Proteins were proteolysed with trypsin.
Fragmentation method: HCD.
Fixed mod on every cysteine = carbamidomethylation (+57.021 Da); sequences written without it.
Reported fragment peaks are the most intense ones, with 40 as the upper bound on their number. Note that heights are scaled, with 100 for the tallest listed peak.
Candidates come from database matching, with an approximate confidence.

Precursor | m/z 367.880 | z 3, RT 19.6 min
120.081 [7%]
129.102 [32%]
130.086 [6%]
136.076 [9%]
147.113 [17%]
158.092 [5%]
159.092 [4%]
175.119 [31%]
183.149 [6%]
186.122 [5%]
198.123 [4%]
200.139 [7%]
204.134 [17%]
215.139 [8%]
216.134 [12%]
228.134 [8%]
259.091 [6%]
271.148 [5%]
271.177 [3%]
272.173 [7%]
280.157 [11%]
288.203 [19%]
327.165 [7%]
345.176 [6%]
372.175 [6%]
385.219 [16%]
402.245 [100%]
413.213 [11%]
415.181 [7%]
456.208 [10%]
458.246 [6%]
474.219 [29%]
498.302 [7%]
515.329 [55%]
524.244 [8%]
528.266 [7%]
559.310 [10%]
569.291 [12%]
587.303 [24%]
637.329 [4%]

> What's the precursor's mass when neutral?
1100.618 Da, i.e. (m/z − 1.00728) × 3.

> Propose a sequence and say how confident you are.
  SKEEILNLR (0.99)

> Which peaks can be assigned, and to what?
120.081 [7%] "n/a"
129.102 [32%] "n/a"
130.086 [6%] "n/a"
136.076 [9%] "n/a"
147.113 [17%] "n/a"
158.092 [5%] "y1-NH3"
159.092 [4%] "n/a"
175.119 [31%] "y1"
183.149 [6%] "n/a"
186.122 [5%] "n/a"
198.123 [4%] "b2-H2O"
200.139 [7%] "LN-CO internal"
204.134 [17%] "n/a"
215.139 [8%] "n/a"
216.134 [12%] "b2"
228.134 [8%] "LN internal"
259.091 [6%] "EE internal"
271.148 [5%] "n/a"
271.177 [3%] "y2-NH3"
272.173 [7%] "n/a"
280.157 [11%] "n/a"
288.203 [19%] "y2"
327.165 [7%] "b3-H2O"
345.176 [6%] "b3"
372.175 [6%] "EEI internal"
385.219 [16%] "y3-NH3"
402.245 [100%] "y3"
413.213 [11%] "n/a"
415.181 [7%] "n/a"
456.208 [10%] "b4-H2O"
458.246 [6%] "n/a"
474.219 [29%] "b4"
498.302 [7%] "y4-NH3"
515.329 [55%] "y4"
524.244 [8%] "n/a"
528.266 [7%] "n/a"
559.310 [10%] "a5"
569.291 [12%] "b5-H2O"
587.303 [24%] "b5"
637.329 [4%] "n/a"

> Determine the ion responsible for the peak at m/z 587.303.
Ion b5 is the peak at m/z 587.303: the first 5 residues (SKEEI), charge 1+.

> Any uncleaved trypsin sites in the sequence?
1, after K2.

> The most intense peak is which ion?
The peak at m/z 402.245 is the ion y3, which here means the last 3 residues (NLR), charge 1+.

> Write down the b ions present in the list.
b2, b3, b4 and b5.